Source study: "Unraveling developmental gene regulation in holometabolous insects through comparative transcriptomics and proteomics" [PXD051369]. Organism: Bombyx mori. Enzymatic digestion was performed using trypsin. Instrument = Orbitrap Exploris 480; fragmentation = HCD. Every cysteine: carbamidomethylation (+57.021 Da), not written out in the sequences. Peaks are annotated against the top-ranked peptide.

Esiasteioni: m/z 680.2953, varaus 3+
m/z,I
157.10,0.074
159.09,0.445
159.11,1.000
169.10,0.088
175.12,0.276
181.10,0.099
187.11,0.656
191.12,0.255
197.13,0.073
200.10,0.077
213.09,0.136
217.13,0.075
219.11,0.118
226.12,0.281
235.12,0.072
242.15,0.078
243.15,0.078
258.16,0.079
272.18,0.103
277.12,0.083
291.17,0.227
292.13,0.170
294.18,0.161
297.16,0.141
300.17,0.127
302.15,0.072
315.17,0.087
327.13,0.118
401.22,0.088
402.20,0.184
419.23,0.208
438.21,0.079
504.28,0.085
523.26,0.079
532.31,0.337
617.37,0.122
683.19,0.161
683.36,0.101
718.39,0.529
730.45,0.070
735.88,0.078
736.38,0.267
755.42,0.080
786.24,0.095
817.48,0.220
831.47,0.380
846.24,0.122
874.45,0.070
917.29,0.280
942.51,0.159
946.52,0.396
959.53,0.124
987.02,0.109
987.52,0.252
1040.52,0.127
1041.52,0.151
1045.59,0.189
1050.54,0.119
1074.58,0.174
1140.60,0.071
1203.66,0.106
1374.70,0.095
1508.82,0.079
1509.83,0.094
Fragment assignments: 291.17 y3 +GSK, 419.23 y4 +Q, 532.31 y5 +L, 718.39 y6 +W, 831.47 y7 +L, 959.53 y8 +Q, 683.19 b5, 846.24 b6 +Y, 917.29 b7 +A, 401.22 y4-H2O, 402.20 y4-NH3, 942.51 y8-NH3, 159.09 immonium W
Candidates:
#1 MN[Deamidated]CM[Oxidation]EYAYQLWLQGSK (tentative)
#2 M[Oxidation]N[Deamidated]CMEYAYQLWLQGSK (speculative)
The doubt is over which residue is modified.
Neutral mass: 2037.864 Da